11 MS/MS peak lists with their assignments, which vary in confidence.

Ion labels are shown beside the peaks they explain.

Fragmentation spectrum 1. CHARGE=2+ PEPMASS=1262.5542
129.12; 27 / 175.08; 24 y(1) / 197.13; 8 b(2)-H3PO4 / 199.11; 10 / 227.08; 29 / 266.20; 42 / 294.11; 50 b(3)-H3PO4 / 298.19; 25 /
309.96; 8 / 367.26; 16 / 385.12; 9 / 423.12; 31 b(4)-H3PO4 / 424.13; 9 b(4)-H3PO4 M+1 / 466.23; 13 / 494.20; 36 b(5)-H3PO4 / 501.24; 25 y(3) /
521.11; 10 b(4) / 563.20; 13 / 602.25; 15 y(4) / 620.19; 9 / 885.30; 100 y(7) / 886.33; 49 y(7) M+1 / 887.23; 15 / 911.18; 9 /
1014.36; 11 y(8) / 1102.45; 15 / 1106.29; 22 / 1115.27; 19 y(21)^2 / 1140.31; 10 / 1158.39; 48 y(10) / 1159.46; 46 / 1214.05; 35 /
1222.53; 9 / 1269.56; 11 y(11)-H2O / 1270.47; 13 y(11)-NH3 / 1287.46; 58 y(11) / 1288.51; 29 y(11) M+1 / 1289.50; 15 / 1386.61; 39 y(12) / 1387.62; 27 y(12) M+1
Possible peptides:
#1 [Acetyl]-AT[Phospho]PEASGSGEKVEGSEPSVTYYR at M+1	secure, 99%
Molecular formula: C104H160N27O44P
Explained intensity: 62%
Source protein: Cytochrome b5 type B (Cyb5b, Q9CQX2)
Position in protein: 2-24

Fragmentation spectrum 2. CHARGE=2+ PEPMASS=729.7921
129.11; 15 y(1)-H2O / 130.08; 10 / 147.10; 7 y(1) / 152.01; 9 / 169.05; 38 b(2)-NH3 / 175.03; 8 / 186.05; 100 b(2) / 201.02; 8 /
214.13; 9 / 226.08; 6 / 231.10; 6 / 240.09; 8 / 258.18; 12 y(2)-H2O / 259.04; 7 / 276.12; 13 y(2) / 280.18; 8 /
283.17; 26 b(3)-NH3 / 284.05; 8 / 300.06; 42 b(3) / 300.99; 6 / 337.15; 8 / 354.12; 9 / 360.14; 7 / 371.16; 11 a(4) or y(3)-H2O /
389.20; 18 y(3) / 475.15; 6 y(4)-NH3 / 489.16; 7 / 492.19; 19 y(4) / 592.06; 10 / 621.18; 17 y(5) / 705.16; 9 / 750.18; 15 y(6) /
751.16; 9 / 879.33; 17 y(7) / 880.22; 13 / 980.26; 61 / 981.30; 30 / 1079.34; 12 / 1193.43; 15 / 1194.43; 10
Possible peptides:
#1 GQNVT[Phospho]EEECLEK	secure, 99%
Molecular formula: C55H92N15O27PS
Explained intensity: 55%
Source protein: Glycolipid transfer protein (Gltp, Q9JL62)
Position in protein: 168-179

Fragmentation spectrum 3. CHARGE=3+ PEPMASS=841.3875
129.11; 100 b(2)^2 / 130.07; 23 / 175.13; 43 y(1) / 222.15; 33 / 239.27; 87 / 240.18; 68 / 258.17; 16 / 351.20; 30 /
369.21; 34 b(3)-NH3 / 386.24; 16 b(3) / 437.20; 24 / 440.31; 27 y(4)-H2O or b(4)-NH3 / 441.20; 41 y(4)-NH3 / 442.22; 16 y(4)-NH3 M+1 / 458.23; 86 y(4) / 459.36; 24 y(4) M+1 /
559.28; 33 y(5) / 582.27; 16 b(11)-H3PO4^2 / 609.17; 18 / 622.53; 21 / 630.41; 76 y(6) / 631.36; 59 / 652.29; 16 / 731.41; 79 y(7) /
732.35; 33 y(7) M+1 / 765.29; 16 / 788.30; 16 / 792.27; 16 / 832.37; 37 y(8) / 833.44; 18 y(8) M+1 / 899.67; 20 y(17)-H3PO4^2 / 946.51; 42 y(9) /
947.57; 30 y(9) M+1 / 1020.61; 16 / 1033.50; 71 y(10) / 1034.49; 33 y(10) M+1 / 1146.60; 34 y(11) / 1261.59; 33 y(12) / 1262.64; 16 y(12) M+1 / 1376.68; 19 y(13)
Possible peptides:
#1 QKEAGLSQS[Phospho]HDDLSNTTATPSVR	uncertain, 60%
#2 QKEAGLS[Phospho]QSHDDLSNTTATPSVR	uncertain, 40%
Source protein: Phospholipid transfer protein C2CD2L (C2cd2l, Q80X80)
Position in protein: 654-676

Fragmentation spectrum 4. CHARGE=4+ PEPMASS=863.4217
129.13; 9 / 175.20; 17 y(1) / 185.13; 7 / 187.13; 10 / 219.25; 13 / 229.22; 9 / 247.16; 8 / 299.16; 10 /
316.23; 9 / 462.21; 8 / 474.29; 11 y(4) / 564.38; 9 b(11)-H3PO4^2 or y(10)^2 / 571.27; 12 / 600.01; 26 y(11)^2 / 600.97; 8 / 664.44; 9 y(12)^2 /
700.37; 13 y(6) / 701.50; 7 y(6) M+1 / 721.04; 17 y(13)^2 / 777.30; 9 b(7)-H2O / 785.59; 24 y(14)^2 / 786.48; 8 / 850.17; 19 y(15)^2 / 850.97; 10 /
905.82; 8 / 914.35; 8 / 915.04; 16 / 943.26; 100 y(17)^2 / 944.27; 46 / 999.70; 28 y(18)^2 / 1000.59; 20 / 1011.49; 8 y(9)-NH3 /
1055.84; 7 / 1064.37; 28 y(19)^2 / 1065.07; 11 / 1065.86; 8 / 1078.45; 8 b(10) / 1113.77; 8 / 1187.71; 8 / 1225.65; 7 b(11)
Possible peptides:
#1 AEKTS[Phospho]PTPSVFVELGEEELEAVTARPEAVER	favoured, 65%
#2 AEKTSPT[Phospho]PSVFVELGEEELEAVTARPEAVER	outside chance, 20%
#3 AEKT[Phospho]SPTPSVFVELGEEELEAVTARPEAVER	outside chance, 10%
Source protein: Bcl-2-like protein 13 (Bcl2l13, P59017)
Position in protein: 339-369

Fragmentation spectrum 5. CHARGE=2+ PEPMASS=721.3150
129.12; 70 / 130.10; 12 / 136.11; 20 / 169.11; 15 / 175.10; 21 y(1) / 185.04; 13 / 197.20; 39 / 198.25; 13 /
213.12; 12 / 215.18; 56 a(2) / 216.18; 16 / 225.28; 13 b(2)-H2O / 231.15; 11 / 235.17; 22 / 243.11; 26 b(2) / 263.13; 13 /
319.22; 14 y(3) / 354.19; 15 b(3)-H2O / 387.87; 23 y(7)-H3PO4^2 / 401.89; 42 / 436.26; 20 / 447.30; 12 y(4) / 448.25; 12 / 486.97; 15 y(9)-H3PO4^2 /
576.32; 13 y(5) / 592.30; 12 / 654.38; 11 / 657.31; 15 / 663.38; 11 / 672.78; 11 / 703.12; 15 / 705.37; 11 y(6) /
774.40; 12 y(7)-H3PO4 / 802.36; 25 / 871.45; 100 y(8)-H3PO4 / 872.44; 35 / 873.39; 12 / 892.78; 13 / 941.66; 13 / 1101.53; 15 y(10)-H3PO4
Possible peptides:
#1 ELETPS[Phospho]EEKSGR	probable, 95%
Molecular formula: C55H93N16O27P
Explained intensity: 41%
Source protein: Brevican core protein (Bcan, Q61361)
Position in protein: 582-593

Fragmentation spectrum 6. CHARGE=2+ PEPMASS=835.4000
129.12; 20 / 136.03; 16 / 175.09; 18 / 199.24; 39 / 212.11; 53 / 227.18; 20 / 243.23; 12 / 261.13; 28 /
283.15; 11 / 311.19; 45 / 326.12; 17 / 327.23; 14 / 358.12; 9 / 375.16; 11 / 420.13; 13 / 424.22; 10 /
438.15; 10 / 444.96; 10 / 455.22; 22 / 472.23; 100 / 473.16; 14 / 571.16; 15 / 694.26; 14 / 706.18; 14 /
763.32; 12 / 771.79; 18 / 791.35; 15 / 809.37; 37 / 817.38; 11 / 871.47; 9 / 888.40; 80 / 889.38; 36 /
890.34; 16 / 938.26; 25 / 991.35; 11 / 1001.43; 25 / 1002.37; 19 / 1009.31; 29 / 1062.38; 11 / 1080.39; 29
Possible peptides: no confident match

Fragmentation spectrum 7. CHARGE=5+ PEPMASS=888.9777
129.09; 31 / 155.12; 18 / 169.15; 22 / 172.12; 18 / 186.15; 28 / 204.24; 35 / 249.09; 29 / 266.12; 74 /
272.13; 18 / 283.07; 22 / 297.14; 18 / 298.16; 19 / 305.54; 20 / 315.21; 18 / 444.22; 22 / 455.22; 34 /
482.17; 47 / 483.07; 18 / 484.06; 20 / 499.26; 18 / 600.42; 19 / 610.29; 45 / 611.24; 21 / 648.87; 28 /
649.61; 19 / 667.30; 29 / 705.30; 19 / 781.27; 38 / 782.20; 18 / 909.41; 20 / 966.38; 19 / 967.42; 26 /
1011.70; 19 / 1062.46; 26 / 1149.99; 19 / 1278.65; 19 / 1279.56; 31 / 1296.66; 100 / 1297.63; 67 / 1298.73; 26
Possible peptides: no reliable match

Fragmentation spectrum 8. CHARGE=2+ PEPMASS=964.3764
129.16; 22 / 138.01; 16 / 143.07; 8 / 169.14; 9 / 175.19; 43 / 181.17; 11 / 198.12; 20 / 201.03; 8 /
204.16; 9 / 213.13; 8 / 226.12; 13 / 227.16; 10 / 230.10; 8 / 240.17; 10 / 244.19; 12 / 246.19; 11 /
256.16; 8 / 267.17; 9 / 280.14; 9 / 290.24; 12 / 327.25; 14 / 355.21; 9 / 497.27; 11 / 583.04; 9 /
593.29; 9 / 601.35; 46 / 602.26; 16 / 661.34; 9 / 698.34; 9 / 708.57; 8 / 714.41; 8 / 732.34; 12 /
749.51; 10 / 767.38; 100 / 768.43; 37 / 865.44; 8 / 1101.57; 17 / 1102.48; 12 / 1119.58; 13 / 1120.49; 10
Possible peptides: no confident match

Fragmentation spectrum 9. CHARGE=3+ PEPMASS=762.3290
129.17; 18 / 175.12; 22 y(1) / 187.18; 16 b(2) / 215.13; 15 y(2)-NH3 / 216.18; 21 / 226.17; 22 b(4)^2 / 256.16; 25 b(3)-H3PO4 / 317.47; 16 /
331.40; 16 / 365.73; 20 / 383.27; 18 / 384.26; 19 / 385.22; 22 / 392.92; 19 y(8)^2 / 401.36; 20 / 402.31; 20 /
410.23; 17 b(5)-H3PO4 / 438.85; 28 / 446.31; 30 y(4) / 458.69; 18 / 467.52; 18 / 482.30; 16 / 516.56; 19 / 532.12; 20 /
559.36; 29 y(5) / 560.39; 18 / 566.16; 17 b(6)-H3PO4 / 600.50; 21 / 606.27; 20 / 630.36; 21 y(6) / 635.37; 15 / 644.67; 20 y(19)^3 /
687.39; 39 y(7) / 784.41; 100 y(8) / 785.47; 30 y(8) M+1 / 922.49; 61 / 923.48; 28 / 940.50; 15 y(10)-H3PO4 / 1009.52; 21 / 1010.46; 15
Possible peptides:
#1 DAS[Phospho]PGRGSHSQSSS[Phospho]PGALTLGR	favoured, 65%
#2 DAS[Phospho]PGRGSHSQSS[Phospho]SPGALTLGR	outside chance, 10%
#3 DAS[Phospho]PGRGSHSQS[Phospho]SSPGALTLGR	outside chance, 5%
#4 DASPGRGS[Phospho]HSQSSS[Phospho]PGALTLGR	outside chance, 5%
#5 anything else	outside chance, 15%
Source protein: Synapsin-1 (Syn1, O88935)
Position in protein: 425-446

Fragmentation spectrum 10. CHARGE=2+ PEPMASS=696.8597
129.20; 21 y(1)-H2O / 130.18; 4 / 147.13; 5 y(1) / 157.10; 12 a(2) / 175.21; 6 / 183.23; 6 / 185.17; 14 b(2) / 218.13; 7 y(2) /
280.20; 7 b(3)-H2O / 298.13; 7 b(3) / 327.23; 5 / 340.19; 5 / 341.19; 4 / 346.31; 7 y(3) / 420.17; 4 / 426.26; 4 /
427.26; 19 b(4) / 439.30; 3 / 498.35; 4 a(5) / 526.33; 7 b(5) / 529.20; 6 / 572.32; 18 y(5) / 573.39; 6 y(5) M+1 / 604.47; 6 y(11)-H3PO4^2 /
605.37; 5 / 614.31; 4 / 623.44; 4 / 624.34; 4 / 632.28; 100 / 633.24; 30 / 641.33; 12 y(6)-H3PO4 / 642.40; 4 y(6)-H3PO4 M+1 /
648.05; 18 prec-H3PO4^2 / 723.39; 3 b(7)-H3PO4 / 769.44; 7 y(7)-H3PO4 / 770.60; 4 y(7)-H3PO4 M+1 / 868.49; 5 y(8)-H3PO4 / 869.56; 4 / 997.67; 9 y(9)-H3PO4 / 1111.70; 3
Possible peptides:
#1 SPIEVKS[Phospho]PEKAK	secure, 99%
Molecular formula: C58H102N15O22P
Explained intensity: 50%
Source protein: Neurofilament heavy polypeptide (Nefh, P19246)
Position in protein: 763-774

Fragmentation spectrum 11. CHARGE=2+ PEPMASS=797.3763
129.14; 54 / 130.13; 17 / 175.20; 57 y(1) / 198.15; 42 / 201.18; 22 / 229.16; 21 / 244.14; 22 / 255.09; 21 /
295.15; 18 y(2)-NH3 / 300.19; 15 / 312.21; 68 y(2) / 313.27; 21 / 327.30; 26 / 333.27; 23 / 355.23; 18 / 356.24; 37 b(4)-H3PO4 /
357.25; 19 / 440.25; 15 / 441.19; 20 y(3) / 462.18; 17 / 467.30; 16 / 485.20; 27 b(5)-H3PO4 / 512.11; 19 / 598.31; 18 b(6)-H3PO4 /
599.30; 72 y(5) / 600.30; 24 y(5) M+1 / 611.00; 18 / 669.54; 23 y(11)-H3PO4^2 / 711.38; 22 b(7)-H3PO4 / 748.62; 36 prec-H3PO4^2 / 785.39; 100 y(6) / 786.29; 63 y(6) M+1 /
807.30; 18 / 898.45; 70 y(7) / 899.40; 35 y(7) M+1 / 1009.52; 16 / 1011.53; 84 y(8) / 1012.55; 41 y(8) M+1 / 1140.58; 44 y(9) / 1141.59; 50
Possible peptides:
#1 TGS[Phospho]KELLWSAEHR	favoured, 75%
#2 T[Phospho]GSKELLWSAEHR	outside chance, 20%
Source protein: PEX5-related protein (Pex5l, Q8C437)
Position in protein: 144-156

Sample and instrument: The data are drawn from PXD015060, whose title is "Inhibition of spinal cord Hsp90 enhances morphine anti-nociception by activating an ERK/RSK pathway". The sample was prepared from Mus musculus. Instrument | Orbitrap Fusion Lumos. Fragments were measured at unit resolution, so match them within 0.5 m/z.